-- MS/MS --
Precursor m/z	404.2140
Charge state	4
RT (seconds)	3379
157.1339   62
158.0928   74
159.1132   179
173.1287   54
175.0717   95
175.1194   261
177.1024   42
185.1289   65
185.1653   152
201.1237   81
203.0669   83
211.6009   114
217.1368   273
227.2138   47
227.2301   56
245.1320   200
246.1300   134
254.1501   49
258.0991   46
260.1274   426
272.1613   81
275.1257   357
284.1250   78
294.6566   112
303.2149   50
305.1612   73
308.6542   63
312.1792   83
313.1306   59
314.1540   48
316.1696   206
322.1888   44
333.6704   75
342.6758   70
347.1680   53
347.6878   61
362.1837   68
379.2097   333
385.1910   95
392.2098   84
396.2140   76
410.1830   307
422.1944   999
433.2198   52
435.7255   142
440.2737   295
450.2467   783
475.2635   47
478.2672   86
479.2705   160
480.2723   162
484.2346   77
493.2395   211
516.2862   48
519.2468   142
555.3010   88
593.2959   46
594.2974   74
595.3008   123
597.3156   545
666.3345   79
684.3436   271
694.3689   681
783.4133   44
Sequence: MIALSIDSVEDHRK
Confidence: near certain
Mods: none
Elemental formula: C68H116N20O23S
Mass error: +1.6 ppm
Explained intensity: 24%
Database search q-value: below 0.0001
Protein: Peroxiredoxin-6 (prdx6, Q6PBK9)
Peak annotations: y3+ 440.2737 | a2+ 217.1368 | y5+ 684.3436 | y8++ 493.2395 | b3+ 316.1696 | b2+ 245.1320 | y7++ 435.7255 | y4+ 555.3010 | y6++ 392.2098 | internal-ALS 272.1613 | y5-H2O+ 666.3345 | y8-H2O++ 484.2346 | y5-H2O++ 333.6704 | y5++ 342.6758 | y2+ 303.2149 | internal-ALS-H2O 254.1501 | b5+ 516.2862 | y10++ 593.2959 | y6+ 783.4133

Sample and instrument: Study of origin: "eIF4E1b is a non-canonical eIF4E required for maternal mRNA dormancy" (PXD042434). The sample was obtained from Danio rerio. Enzyme used for proteolysis: trypsin. The experiment used HCD for fragmentation.